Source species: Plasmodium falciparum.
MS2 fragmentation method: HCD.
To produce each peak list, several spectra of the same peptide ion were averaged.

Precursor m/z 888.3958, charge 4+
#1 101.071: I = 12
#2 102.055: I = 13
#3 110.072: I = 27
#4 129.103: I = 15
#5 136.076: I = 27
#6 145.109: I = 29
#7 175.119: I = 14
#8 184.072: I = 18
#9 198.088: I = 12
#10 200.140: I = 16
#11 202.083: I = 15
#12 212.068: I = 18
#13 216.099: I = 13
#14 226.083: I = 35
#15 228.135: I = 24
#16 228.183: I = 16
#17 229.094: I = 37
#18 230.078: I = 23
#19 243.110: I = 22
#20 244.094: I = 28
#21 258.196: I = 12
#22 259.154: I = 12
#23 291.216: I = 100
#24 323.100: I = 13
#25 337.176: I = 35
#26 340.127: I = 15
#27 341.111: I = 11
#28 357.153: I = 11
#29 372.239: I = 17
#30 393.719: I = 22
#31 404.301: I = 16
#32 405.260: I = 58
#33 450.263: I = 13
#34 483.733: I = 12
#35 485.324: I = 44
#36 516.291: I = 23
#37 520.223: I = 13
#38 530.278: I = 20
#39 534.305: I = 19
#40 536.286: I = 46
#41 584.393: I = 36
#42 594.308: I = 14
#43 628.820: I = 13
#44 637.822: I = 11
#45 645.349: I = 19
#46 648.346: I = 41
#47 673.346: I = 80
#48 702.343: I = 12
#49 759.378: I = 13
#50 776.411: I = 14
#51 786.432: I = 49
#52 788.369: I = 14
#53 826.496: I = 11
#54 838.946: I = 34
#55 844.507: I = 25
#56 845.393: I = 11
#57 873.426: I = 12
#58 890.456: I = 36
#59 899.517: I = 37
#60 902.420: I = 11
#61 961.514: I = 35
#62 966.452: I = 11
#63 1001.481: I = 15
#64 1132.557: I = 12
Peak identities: 291.22 y1, 405.26 y2, 534.31 y3, 648.35 y4, 258.20 b1, 536.29 b3, 673.35 b4, 337.18 b4(2+), 786.43 b5, 393.72 b5(2+), 899.52 b6, 450.26 b6(2+), 530.28 b7(2+), 594.31 b8(2+), 637.82 b9(2+), 702.34 b10(2+), 788.37 b12(2+), 845.39 b13(2+), 902.42 b14(2+), 966.45 b15(2+), 516.29 y3-18, 759.38 y5-18, 873.43 y6-18, 1001.48 y7-18, 628.82 b9-18(2+), 645.35 a4, 198.09 int QS-18, 202.08 int DN-28, 216.10 int QS, 226.08 int NE-18, 229.09 int NN, 230.08 int DN, 243.11 int NQ, 244.09 int NE, 357.15 int NNQ, 101.07 imm(Q), 102.06 imm(E), 110.07 imm(H), 136.08 imm(Y), 145.11 tag ion
Candidate peptides:
#1 (+144.10)-IYDHIIC(+57.02)QSEGDNNQNENENQNENENK(+144.10) [confident]
Modifications: an iTRAQ 4-plex tag on the N-terminus, carbamidomethylation on C7 and an iTRAQ 4-plex tag on K27; Formula: C137[13C]6H220N44[15N]2O58S; Monoisotopic mass: 3549.5542 Da; Share of listed intensity explained: 68%; Bond coverage: 17 of 26; Order not shown by the fragments: Y2-D3, G11-D12, N16-E23